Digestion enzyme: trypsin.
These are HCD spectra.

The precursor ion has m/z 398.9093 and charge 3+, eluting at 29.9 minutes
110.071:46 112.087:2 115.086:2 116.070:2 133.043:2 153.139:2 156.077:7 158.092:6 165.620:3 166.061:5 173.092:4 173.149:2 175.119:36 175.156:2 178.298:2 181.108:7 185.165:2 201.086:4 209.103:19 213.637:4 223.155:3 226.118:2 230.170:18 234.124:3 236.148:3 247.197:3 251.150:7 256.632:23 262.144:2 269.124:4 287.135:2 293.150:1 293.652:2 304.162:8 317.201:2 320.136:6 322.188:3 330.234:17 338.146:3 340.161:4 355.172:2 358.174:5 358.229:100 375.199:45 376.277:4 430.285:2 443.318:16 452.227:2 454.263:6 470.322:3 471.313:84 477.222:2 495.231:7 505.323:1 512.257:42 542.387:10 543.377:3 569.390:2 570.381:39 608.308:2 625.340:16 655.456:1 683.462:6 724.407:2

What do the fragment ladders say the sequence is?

Precursor m/z = 398.9093, charge = 3+, neutral mass = 1193.706 Da.

The y-ion series, read from the C-terminus, with a start of 19.018 (water plus a proton):
y1 175.119: +156.101 = R
y2 304.162: +129.043 = E
y3 375.199: +71.037 = A
y4 512.257: +137.058 = H
y5 625.340: +113.083 = L/I
y6 724.407: +99.067 = V
Remaining mass between the last y ion and MH+: 470.31 = a mass that would fit L/I + Q, after taking off the terminal +229.16

For the b series, read from the N-terminus and start from a proton (1.007):
b1 358.229: +357.222 = Q with the terminal +229.16
b2 471.313: +113.084 = L/I
b3 570.381: +99.068 = V
b4 683.462: +113.081 = L/I

The spectrum is assigned to (tmt)-QLVIHAER, calculated mass 1193.708 Da. The mass differences alone cannot distinguish L from I.

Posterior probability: 0.99
Ion assignments: 175.119 y1, 304.162 y2, 375.199 y3, 512.257 y4, 256.632 y4^2, 625.340 y5, 724.407 y6, 358.229 b1, 471.313 b2, 570.381 b3, 683.462 b4, 158.092 y1-NH3, 287.135 y2-NH3, 358.174 y3-NH3, 495.231 y4-NH3, 330.234 a1, 443.318 a2, 542.387 a3, 173.092 internal-AE-CO, 181.108 internal-HA-CO, 201.086 internal-AE, 209.103 internal-HA, 223.155 internal-IH-CO, 251.150 internal-IH, 320.136 internal-HAE-H2O, 322.188 internal-IHA, 338.146 internal-HAE, 110.071 imm(H), 112.087 imm(R-NH3), 230.170 tag ion